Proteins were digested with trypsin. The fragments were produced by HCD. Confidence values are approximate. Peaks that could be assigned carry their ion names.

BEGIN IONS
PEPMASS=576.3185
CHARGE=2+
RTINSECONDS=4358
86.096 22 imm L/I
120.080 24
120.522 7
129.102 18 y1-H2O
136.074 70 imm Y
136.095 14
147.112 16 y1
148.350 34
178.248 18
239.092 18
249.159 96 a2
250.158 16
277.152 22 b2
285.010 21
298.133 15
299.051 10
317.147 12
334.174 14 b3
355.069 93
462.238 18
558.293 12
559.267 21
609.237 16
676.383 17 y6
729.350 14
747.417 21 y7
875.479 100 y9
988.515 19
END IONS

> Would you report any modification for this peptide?
No, nothing to report.

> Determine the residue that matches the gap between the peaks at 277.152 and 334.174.
The spacing comes out at 57.022. That corresponds to glycine (G), residue mass 57.021.

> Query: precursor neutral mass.
It comes to 1150.622 Da, via (m/z − 1.00728) × 2.

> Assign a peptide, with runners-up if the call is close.
YLGAAVSTIEK 0.99

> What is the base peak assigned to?
m/z 875.479 is assigned as y9, that is, the last 9 residues (GAAVSTIEK), charge 1+.

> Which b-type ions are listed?
b2 and b3.

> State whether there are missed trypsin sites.
None present.